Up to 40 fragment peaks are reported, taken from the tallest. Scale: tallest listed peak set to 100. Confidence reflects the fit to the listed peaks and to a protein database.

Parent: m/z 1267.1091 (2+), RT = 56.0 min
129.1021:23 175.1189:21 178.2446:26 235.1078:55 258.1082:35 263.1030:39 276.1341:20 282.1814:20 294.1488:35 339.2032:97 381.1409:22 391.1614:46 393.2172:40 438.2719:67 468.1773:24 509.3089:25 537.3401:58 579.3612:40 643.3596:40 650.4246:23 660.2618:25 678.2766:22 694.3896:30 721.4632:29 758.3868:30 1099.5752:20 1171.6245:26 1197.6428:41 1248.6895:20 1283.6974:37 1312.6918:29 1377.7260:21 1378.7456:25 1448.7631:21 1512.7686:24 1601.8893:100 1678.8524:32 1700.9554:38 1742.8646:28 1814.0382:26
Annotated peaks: y1-H2O at 129.1021 | a2 at 235.1078 | b2 at 263.1030 | y2 at 294.1488 | b3 at 391.1614 | y3 at 393.2172 | y5-CH4SO at 579.3612 | y5 at 643.3596 | b6-H2O at 660.2618 | b6 at 678.2766 | y6-CH4SO at 694.3896 | y6 at 758.3868 | y11-CH4SO at 1248.6895 | y11 at 1312.6918 | y13 at 1512.7686 | y15 at 1742.8646
ID: DFQEGTLTEAEAQELIDHIVM[+15.9949]K
Match confidence: very likely, 90%
Next best: n/a
Modifications: oxidation on M21 | Formula: C109H173N27O40S | Theoretical neutral mass: 2532.2054 Da | Precursor error: -0.7 ppm | Intensity explained: 38% | Bond coverage: 10 of 21 | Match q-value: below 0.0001 | Observed mass: 2532.204 Da
Probable second peptide in the scan: IAPLQVVIVPIFKGDEQLAALTAK (2+, m/z 1267.75): b3 at 282.1814 | b7 at 721.4632 | y15 at 1601.8893 | y16 at 1700.9554 | y17 at 1814.0382

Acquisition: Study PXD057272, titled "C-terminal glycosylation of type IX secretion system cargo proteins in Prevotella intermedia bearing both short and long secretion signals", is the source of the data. The sample was prepared from Prevotella intermedia ATCC 25611 = DSM 20706. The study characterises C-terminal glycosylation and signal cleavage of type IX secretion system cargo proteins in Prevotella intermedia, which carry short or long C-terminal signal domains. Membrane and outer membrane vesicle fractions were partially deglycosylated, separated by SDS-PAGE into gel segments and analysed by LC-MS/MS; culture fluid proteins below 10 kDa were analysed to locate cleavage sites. Experimental condition: strain: ATCC 25611; medium: brain-heart infusion and tryptic soy broth with hemin, vitamin K and cysteine; time: 24 h growth. Proteins were digested with trypsin. The data come from Orbitrap Fusion Lumos.